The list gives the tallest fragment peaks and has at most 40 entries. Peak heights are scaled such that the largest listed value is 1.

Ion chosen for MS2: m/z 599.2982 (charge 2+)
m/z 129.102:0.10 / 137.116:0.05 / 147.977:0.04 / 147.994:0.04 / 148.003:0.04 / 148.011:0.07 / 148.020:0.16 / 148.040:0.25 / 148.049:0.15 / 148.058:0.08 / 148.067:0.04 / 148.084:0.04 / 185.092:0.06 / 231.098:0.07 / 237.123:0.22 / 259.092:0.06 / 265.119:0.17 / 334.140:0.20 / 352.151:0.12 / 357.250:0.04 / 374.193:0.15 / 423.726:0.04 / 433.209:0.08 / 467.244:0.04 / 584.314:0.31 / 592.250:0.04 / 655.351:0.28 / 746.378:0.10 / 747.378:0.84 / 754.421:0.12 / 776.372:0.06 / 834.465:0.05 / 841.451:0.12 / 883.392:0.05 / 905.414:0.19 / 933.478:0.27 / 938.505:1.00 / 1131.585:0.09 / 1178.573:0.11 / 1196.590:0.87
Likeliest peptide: TYSVPAHQER[Label:13C(6)15N(4)]
ID confidence: tentative, 60%
Measured neutral mass: 1196.582 Da
Annotated peaks:
747.378 → y6
933.478 → y8
237.123 → a2
334.140 → b3-18
265.119 → b2
374.193 → y6(2+)
352.151 → b3
433.209 → b4-18
423.726 → y7(2+)
467.244 → y8(2+)

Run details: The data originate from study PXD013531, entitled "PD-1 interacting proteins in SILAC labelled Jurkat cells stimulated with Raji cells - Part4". Sample origin: Homo sapiens. Conditions of this sample: strain: Jurkat T cells with heavy-labelled Raji B cells; material: PD-1-OST affinity-purified complexes from cell lysate; extract: Strep-Tactin affinity purification. Cleaved with trypsin. Measurements were performed with Orbitrap Fusion Lumos as the instrument. Fragment peaks have been charge-reduced to 1+ wherever their charge could be determined.